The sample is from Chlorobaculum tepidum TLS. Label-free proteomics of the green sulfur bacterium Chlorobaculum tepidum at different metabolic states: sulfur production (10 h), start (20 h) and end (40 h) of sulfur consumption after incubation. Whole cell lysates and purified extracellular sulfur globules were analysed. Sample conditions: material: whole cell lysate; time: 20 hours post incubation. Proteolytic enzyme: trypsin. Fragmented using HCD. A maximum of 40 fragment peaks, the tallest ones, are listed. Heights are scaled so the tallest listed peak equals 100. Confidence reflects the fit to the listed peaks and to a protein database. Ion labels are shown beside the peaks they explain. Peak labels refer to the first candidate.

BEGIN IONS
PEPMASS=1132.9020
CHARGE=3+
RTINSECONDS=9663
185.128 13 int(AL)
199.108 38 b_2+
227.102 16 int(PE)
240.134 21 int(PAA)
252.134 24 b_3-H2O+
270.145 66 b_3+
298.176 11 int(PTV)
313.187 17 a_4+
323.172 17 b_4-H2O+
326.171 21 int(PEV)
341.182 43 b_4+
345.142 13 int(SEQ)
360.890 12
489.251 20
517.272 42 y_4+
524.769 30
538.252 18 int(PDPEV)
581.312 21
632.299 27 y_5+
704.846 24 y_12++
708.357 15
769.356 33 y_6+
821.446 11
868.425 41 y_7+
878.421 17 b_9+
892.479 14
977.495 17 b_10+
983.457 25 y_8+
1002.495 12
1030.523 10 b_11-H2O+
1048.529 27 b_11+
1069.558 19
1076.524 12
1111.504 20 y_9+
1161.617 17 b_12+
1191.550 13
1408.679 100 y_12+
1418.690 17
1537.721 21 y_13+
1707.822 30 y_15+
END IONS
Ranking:
- TPAAPDPEVVALASEQLGLEPTVQDVHDINDR	firm, 99%
Modifications: none
Formula: C146H234N40O53
Calculated monoisotopic mass: 3395.6845 Da
Matched intensity: 80%
Backbone bonds with an ion: 16 of 31
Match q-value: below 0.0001
Source protein: Oxaloacetate decarboxylase, alpha subunit (oadA, Q8KE56)
Residues: 386-417
Precursor neutral mass: 3395.684 Da
Stretches of unproven order: T1-P2, P5-V9, A13-L17, G18-L19, P21-V23, I29-R32